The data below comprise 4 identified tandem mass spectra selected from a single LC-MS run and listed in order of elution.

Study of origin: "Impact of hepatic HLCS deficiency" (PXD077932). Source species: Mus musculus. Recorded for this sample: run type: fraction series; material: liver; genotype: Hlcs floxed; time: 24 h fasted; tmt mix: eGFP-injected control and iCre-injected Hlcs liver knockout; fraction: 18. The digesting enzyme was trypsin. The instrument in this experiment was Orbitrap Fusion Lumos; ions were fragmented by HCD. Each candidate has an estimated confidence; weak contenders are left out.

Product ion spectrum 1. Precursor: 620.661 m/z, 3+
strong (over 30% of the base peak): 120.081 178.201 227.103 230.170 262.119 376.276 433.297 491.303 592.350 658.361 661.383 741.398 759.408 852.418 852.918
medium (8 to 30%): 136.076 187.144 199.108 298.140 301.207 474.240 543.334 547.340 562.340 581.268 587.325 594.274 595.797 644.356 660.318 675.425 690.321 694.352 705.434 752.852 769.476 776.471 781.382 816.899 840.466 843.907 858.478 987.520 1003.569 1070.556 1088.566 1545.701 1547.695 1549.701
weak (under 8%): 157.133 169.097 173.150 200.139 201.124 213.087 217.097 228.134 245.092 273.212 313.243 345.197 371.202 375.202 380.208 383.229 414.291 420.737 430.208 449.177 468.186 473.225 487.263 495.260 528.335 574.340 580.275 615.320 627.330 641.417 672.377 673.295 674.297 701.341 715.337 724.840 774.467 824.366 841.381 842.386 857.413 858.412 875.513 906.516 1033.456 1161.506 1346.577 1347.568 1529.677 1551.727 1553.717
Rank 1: FNISNGGPAPEAITDK[+229.1629] [99%]
Measured neutral mass: 1858.961 Da
Annotated peaks: 592.350 (y3), 376.276 (y1), 230.170 (cleaved tag), 491.303 (y2), 262.119 (b2), 120.081 (immonium F), 298.140 (internal-APE), 705.434 (y4), 776.471 (y5), 690.321 (b7), 245.092 (b2-NH3), 574.340 (y3-H2O), 375.202 (b3), 673.295 (b7-NH3), 858.412 (b9), 841.381 (b9-NH3)

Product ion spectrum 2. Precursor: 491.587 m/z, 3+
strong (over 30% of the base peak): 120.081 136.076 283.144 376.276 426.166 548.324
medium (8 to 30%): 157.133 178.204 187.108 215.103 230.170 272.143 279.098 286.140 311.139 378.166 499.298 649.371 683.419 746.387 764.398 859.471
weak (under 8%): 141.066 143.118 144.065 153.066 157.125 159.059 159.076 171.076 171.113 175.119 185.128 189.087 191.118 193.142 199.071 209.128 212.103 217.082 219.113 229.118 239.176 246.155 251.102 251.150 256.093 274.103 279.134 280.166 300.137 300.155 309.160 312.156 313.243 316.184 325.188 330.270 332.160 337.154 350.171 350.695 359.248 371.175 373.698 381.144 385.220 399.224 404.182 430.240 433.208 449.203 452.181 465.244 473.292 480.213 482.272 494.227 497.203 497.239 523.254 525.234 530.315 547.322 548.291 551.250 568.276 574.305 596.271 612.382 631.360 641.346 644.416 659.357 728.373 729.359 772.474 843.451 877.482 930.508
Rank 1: FYDVALDTGDK[+229.1629] [99%]
Measured neutral mass: 1471.739 Da
Annotated peaks: 376.276 (y1), 548.324 (y3), 120.081 (immonium F), 426.166 (b3), 136.076 (immonium Y), 283.144 (a2), 746.387 (y5-H2O), 230.170 (cleaved tag), 286.140 (internal-DVA), 215.103 (internal-DV), 649.371 (y4), 187.108 (internal-DV-CO), 279.098 (internal-YD), 157.133 (internal-AL-CO), 311.139 (b2), 378.166 (internal-YDV), 764.398 (y5), 859.471 (y6-H2O), 189.087 (internal-DT-CO), 449.203 (internal-YDVA), 497.239 (a4), 199.071 (internal-DT-H2O), 373.698 (y5-H2O²⁺), 229.118 (internal-LD), 930.508 (y7-H2O), 596.271 (b5), 185.128 (internal-AL), 568.276 (a5), 525.234 (b4), 217.082 (internal-DT), 325.188 (y4²⁺), 300.155 (internal-ALD), 251.102 (internal-YD-CO), 159.076 (internal-TG), 171.113 (internal-VA), 399.224 (internal-DVAL), 256.093 (internal-DTG-H2O), 631.360 (y4-H2O), 530.315 (y3-H2O), 246.155 (y2²⁺), 141.066 (internal-TG-H2O), 473.292 (y2-H2O), 143.118 (internal-VA-CO), 316.184 (y4-H2O²⁺), 359.248 (y1-NH3), 430.240 (y6-H2O²⁺), 877.482 (y6), 274.103 (internal-DTG)

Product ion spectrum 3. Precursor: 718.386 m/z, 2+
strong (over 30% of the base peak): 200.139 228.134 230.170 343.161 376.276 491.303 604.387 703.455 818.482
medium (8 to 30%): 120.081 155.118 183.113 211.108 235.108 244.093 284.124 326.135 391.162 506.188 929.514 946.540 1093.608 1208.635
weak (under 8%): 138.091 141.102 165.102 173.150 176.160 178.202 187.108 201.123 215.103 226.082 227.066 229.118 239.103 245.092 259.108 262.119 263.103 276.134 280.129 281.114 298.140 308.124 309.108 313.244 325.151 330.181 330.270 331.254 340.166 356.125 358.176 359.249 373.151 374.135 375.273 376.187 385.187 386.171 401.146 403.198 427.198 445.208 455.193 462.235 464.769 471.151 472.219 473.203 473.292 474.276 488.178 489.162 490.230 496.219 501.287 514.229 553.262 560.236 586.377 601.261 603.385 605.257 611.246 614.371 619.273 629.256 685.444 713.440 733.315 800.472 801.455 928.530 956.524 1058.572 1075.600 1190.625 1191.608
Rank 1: NLDFQDVLDK[+229.1629] [99%]
Measured neutral mass: 1434.757 Da
Annotated peaks: 604.387 (y3), 376.276 (y1), 818.482 (y5), 491.303 (y2), 200.139 (a2), 228.134 (b2), 703.455 (y4), 343.161 (b3), 230.170 (cleaved tag), 946.540 (y6), 211.108 (b2-NH3), 120.081 (immonium F), 929.514 (y6-NH3), 235.108 (internal-DF-CO), 1093.608 (y7), 1208.635 (y8), 391.162 (internal-DFQ), 244.093 (internal-QD), 326.135 (b3-NH3), 506.188 (internal-DFQD), 325.151 (b3-H2O), 276.134 (internal-FQ), 263.103 (internal-DF), 928.530 (y6-H2O), 490.230 (b4), 229.118 (internal-LD), 800.472 (y5-H2O), 462.235 (a4), 1191.608 (y8-NH3), 586.377 (y3-H2O), 464.769 (y6-H2O²⁺), 201.123 (internal-LD-CO), 187.108 (internal-DV-CO), 801.455 (y5-NH3), 1190.625 (y8-H2O), 474.276 (y2-NH3), 473.203 (b4-NH3), 473.292 (y2-H2O), 215.103 (internal-DV), 601.261 (b5-NH3), 359.249 (y1-NH3), 733.315 (b6), 376.187 (internal-LDF), 472.219 (b4-H2O), 685.444 (y4-H2O), 1075.600 (y7-H2O)

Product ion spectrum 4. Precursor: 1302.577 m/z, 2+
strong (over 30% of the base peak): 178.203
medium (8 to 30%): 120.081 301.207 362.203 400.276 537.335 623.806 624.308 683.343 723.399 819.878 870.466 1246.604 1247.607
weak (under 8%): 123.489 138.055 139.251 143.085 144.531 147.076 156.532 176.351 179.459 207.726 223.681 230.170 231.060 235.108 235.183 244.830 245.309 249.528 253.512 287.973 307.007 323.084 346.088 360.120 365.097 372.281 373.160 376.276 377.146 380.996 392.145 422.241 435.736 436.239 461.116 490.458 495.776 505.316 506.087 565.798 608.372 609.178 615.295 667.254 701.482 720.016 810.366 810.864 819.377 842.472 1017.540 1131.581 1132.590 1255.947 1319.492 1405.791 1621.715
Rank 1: [+229.1629]-AVHADFFNDFEDLFDDDDVQ isolated at M+1 [99%]
Measured neutral mass: 2603.139 Da (M+1 peak)
Annotated peaks: 723.399 (b5), 537.335 (b3), 120.081 (immonium F), 400.276 (b2), 1247.607 (b9 iso1), 819.878 (b12²⁺ iso1), 301.207 (b1), 870.466 (b6), 1246.604 (b9), 230.170 (cleaved tag), 810.864 (b12-NH3²⁺), 608.372 (b4), 461.116 (internal-DDDD), 1017.540 (b7), 842.472 (a6), 377.146 (internal-FND), 819.377 (b12²⁺), 810.366 (b12-H2O²⁺), 147.076 (y1), 346.088 (internal-DDD), 1131.581 (b8), 1132.590 (b8 iso1), 392.145 (internal-DFE), 372.281 (a2)